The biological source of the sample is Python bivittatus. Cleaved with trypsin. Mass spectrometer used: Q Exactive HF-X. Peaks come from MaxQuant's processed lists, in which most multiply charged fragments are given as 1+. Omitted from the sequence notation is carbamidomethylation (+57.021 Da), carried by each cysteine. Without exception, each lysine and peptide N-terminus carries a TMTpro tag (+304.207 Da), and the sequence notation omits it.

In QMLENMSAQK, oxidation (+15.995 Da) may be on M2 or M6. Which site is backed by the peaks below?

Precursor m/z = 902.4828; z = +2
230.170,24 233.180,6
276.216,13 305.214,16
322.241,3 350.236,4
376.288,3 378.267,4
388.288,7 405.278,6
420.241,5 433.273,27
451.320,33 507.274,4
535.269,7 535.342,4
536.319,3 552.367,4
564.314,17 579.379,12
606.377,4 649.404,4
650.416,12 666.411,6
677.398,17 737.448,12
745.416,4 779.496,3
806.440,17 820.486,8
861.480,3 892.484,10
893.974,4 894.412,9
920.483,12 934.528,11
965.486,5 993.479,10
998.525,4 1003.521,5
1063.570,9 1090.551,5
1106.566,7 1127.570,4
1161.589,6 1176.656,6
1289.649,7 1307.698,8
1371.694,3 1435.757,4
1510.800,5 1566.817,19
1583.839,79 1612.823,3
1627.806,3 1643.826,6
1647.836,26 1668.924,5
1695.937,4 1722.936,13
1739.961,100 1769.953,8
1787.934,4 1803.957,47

Site = M6; peptide = QMLENM[Oxidation]SAQK. b2 at 564.314, b3 at 677.398 and b4 at 806.440: consistent with M6, not with M2.

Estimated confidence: near certain
Peak identities: intact tag (305.214), a1 (405.278), b1 (433.273), y1 (451.320), a2 (536.319), b2 (564.314), y2 (579.379), a3 (649.404), y3 (650.416), b3 (677.398), y4 (737.448), b4 (806.440), y5-CH4SO (820.486), a5 (892.484), prec-NH3++ (893.974), b5 (920.483), y6-CH4SO (934.528), y6 (998.525), b6-CH4SO (1003.521), y7-CH4SO (1063.570), b7-CH4SO (1090.551), y7 (1127.570), b8-CH4SO (1161.589), y8-CH4SO (1176.656), b9-CH4SO (1289.649), y9-CH4SO (1307.698), y9 (1371.694), prec (1803.957)